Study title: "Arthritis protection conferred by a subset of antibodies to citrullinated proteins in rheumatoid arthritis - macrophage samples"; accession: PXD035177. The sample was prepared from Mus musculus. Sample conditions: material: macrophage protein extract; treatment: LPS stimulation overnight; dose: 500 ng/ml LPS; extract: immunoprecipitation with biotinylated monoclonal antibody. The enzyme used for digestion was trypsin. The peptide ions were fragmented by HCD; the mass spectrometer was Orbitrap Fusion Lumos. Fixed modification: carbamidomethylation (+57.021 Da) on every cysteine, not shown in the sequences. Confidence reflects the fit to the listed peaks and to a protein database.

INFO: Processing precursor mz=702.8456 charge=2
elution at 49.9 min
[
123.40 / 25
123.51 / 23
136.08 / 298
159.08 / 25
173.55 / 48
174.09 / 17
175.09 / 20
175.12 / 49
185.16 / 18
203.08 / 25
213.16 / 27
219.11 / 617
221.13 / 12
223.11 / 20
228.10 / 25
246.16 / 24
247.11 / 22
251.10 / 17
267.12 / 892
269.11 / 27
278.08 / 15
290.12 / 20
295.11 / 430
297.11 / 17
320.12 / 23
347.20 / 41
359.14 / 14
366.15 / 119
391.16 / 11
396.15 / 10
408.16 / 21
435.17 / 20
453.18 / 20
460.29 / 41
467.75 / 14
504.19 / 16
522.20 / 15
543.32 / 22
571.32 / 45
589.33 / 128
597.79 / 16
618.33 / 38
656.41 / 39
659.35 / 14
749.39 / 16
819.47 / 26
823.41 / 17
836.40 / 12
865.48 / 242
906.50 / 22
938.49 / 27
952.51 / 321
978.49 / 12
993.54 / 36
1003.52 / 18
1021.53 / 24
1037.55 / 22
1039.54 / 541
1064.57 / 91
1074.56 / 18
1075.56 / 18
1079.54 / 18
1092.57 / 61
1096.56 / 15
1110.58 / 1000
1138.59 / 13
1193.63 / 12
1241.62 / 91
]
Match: YMASSYLT[Formyl]LTAR (90%)
Modifications: formylation on T8
Calculated monoisotopic mass: 1403.6755 Da
Mass error: +0.8 ppm
Explained intensity: 75%
Bond coverage: 10 of 11
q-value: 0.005
Neutral mass: 1403.677 Da
Residues the ladder does not order: Y6-L7
Explained peaks: 136.08 Y immonium; 159.08 int(AS); 175.09 int(MA-CO); 175.12 y1; 203.08 int(MA); 223.11 int(SY-CO); 246.16 y2; 251.10 int(SY); 267.12 a2; 290.12 int(MAS); 295.11 b2; 347.20 y3; 366.15 b3; 435.17 b4-H2O; 453.18 b4; 460.29 y4; 467.75 y8-H2O 2+; 522.20 b5-H2O; 571.32 y5-H2O; 589.33 y5; 865.48 y7; 952.51 y8; 1021.53 y9-H2O; 1039.54 y9; 1092.57 y10-H2O; 1110.58 y10; 1241.62 y11